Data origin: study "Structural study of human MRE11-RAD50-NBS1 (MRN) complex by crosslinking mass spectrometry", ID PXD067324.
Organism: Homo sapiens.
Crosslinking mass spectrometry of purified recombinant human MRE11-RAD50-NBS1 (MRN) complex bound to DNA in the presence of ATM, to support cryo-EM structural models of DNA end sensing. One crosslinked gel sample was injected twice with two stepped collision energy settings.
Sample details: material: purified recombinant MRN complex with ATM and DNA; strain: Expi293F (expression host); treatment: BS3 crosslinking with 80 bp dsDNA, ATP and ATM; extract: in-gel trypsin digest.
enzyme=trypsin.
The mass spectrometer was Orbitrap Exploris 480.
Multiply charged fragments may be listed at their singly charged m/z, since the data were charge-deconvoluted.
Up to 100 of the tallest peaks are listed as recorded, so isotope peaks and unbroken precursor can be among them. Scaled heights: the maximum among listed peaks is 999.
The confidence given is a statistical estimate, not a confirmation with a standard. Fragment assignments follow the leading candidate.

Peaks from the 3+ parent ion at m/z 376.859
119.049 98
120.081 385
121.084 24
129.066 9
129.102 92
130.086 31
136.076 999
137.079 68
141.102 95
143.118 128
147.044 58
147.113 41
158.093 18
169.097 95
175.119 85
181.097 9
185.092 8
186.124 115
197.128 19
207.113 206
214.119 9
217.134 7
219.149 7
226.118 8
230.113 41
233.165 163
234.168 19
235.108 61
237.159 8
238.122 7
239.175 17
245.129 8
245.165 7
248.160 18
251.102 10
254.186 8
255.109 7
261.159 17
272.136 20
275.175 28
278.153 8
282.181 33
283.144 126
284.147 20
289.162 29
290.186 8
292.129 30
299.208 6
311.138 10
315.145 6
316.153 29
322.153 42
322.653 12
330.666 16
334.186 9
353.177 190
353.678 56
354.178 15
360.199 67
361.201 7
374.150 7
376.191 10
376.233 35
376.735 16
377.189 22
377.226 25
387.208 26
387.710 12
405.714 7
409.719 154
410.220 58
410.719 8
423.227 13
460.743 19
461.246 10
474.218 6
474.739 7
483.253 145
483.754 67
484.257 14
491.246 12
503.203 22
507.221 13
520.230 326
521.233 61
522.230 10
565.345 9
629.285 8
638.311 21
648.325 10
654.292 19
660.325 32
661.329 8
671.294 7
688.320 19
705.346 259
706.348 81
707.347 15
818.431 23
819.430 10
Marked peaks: 175.119 (y1+); 289.162 (y2+); 360.199 (y3+); 520.230 (y4+); 705.346 (y5+); 353.177 (y5++); 818.431 (y6+); 409.719 (y6++); 483.253 (y7++); 311.138 (b2+); 158.093 (y1-NH3+); 272.136 (y2-NH3+); 503.203 (y4-NH3+); 688.320 (y5-NH3+); 474.739 (y7-NH3++); 283.144 (a2+); 233.165 (internal FI-CO); 261.159 (internal FI); 299.208 (internal IK(+57.02)); 120.081 (F immonium); 136.076 (Y immonium); 121.084 (F immonium isotope); 137.079 (Y immonium isotope); 234.168 (internal FI-CO isotope); 284.147 (a2+ isotope); 353.678 (y5++ isotope); 354.178 (y5++ 2nd isotope); 361.201 (y3+ isotope); 410.220 (y6++ isotope); 410.719 (y6++ 2nd isotope); 483.754 (y7++ isotope); 484.257 (y7++ 2nd isotope); 521.233 (y4+ isotope); 706.348 (y5+ isotope); 707.347 (y5+ 2nd isotope); 819.430 (y6+ isotope)
Suggested sequence: YFIK(+57.02)C(+57.02)ANR
Conf.: 90%
Mods: carbamidomethylation on K4 and carbamidomethylation on C5
Chemical formula: C50H77N15O13S
Intensity explained: 67%
Bond coverage: 7 of 7
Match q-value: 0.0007
Species: Homo sapiens
Residues whose order the peaks leave open: none